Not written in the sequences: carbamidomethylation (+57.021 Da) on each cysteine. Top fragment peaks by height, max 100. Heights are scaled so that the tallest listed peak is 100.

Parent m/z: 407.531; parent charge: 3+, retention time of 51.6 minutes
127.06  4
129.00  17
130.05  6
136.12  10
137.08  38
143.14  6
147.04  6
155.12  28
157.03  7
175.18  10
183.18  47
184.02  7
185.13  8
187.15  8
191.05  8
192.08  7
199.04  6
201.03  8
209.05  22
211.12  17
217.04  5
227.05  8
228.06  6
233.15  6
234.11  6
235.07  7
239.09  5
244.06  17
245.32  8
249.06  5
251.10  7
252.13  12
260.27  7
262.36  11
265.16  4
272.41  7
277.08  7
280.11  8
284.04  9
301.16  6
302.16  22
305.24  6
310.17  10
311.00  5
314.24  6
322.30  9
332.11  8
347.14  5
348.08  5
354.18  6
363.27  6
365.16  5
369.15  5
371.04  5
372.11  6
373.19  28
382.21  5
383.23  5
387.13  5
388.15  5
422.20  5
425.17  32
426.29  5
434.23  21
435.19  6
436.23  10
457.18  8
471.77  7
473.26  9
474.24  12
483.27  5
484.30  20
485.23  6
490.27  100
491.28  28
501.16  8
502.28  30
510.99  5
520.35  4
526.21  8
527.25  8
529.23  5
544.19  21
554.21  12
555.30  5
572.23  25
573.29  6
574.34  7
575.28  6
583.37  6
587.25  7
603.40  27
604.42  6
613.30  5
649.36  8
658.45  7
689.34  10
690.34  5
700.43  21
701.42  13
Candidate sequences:
* AHTDFFEAFK(+8) (99%)
Modified residues: a heavy SILAC label on K10
Calculated mass: 1219.5753 Da
Matched intensity: 27%
Bond coverage: 8 of 9
Source protein: COP9 signalosome complex subunit 2 (COPS2, P61201)
Order not shown by the fragments: A1-H2
Interpreted peaks:
y1-H2O	137.08
y1	155.12
y3++	187.15
b2-H2O	191.05
b2	209.05
y2	302.16
b3	310.17
y3	373.19
b4	425.17
b4 iso1	426.29
y4-H2O	484.30
y4	502.28
b5-H2O	554.21
b5-H2O iso1	555.30
b5	572.23
b5 iso1	573.29
y5	649.36

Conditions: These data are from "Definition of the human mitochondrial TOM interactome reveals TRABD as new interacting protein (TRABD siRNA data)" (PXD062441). Organism(s): Homo sapiens. Recorded for this sample: strain: HEK293 Flp-In T-REx; material: whole cell lysate; medium: SILAC DMEM high glucose with 10% dialyzed FBS; time: 72 h after siRNA transfection; silac mix: TRABD siRNA versus non-targeting siRNA. Digestion of the proteins employed trypsin. The spectra come from Orbitrap Ascend, and fragmentation was by HCD. Fragment masses are of low resolution, good to about 0.5 m/z.